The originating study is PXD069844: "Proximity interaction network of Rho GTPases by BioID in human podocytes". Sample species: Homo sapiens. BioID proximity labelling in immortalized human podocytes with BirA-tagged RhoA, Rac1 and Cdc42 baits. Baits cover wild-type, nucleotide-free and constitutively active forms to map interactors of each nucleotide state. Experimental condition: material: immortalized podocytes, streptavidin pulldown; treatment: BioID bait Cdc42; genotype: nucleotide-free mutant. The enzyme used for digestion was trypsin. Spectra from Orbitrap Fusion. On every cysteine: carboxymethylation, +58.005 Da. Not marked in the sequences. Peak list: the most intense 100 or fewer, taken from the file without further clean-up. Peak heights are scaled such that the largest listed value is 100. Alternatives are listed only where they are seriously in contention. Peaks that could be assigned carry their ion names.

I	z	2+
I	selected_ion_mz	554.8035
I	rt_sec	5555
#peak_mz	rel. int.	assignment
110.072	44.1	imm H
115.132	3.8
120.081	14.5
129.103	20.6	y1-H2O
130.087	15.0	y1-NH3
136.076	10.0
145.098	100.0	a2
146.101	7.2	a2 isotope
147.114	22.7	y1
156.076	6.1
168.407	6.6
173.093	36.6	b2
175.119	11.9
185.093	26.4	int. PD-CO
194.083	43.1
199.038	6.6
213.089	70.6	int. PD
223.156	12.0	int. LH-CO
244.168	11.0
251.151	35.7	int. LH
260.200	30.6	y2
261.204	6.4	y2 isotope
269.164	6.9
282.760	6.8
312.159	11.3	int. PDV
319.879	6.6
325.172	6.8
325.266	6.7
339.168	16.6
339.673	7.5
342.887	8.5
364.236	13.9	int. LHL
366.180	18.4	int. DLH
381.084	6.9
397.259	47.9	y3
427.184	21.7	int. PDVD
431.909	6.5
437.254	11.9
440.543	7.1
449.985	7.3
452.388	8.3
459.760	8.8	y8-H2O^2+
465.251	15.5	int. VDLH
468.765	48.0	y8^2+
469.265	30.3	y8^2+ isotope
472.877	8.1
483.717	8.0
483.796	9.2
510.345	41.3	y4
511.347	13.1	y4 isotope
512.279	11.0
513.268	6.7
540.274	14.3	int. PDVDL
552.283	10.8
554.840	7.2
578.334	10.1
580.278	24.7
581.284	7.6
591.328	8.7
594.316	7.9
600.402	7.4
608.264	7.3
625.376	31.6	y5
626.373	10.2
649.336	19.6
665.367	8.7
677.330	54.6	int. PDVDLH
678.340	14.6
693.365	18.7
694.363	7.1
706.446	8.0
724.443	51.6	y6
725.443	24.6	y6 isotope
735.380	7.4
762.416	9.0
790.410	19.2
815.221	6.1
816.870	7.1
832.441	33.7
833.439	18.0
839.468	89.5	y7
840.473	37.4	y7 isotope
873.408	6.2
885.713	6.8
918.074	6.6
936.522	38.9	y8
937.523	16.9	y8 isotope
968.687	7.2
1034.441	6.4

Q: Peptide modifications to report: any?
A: The answer is no.

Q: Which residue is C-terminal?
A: Lysine [K].

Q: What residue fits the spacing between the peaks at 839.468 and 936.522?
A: Gap: 97.054 | Match: proline (P) | Residue mass: 97.053

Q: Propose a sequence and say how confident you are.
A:
1) TAPDVDLHLK - confident, 99%

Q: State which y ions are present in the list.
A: y1, y2, y3, y4, y5, y6, y7 and y8.